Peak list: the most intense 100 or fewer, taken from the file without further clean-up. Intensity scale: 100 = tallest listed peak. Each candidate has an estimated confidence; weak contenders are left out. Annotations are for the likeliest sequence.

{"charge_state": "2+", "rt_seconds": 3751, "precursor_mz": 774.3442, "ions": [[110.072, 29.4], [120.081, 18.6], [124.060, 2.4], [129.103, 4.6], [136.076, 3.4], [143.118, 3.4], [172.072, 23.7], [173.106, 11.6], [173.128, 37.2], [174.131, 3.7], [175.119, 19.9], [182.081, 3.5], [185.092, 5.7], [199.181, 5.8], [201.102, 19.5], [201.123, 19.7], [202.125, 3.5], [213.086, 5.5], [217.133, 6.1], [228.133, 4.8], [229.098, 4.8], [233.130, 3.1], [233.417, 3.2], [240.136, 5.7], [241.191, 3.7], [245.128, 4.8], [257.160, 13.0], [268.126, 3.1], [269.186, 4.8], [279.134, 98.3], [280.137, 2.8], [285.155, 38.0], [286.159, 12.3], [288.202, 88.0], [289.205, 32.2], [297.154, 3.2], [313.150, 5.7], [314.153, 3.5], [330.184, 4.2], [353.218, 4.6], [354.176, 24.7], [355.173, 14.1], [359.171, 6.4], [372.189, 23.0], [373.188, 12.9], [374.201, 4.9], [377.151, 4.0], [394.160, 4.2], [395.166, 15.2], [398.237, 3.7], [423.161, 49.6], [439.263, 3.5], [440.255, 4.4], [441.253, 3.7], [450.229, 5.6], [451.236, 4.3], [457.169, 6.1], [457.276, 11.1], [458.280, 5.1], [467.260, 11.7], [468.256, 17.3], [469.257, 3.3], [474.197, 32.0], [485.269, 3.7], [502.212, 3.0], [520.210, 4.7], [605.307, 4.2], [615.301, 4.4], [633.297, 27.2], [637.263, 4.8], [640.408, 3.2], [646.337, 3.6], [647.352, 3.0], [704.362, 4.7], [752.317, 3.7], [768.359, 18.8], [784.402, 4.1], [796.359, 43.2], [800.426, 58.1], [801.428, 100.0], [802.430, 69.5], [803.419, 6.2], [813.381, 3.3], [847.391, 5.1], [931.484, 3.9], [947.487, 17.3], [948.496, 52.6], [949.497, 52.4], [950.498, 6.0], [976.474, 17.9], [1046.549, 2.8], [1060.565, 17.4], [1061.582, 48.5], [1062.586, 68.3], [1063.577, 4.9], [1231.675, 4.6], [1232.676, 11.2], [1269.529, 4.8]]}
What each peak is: 182.081 is y1 +Y; 279.134 is y2 +P; 394.160 is y3 +D; 752.317 is y6 +PFN; 423.161 is b4; 520.210 is b5 +P; 633.297 is b6 +L; 796.359 is b7 +Y; 637.263 is y5-H2O; 395.166 is a4; 768.359 is a7; 359.171 is internal-PFN; 474.197 is internal-PFND; 110.072 is imm(H); 120.081 is imm(F); 136.076 is imm(Y); 280.137 is y2 13C
Putative peptide: [Acetyl]-DAGHPLYPFNDPY
How sure: 85%
Modified residues: acetylation on the N-terminus
Chemical formula: C73H94N16O22
Explained intensity: 24%
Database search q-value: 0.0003
Taxon: Homo sapiens

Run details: Derived from Homo sapiens. Sample conditions: run type: fraction series; material: kidney cortex biopsy, pooled; fraction: gel slice 16. Proteolysis: trypsin. MS used: Q Exactive HF.